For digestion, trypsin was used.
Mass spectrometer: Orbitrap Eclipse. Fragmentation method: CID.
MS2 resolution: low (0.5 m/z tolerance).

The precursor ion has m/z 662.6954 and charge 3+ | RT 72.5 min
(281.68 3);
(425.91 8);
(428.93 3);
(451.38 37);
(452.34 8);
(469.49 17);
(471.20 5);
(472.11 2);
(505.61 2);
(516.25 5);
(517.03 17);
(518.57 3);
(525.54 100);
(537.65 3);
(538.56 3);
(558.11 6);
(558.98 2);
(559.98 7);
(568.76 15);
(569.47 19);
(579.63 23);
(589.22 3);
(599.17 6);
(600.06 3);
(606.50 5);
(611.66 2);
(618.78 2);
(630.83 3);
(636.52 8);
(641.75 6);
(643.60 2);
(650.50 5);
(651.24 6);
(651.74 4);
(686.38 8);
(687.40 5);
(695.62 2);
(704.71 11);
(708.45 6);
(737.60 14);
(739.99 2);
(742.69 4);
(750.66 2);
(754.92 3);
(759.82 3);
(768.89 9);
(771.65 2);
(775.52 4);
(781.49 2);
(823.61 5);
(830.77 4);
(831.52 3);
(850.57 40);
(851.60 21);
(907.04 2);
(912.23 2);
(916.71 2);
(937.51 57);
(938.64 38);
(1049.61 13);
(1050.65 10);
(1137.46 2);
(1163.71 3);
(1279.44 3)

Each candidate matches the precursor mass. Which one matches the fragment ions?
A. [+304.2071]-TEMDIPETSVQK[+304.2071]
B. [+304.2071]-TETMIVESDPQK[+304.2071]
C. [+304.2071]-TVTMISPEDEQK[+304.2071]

Best fit: C
The b and y ions that match come to 3 for A, 3 for B and 13 for C.

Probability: 99%
Peak assignments: 425.91 b5++ | 451.38 y1 | 452.34 y1 iso1 | 469.49 b6++ | 525.54 y6++ | 568.76 y7++ | 579.63 y2 | 606.50 b3 | 704.71 b10++ | 708.45 y3 | 737.60 b4 | 823.61 y4 | 850.57 b5 | 851.60 b5 iso1 | 937.51 b6 | 938.64 b6 iso1 | 1049.61 y6 | 1050.65 y6 iso1 | 1163.71 b8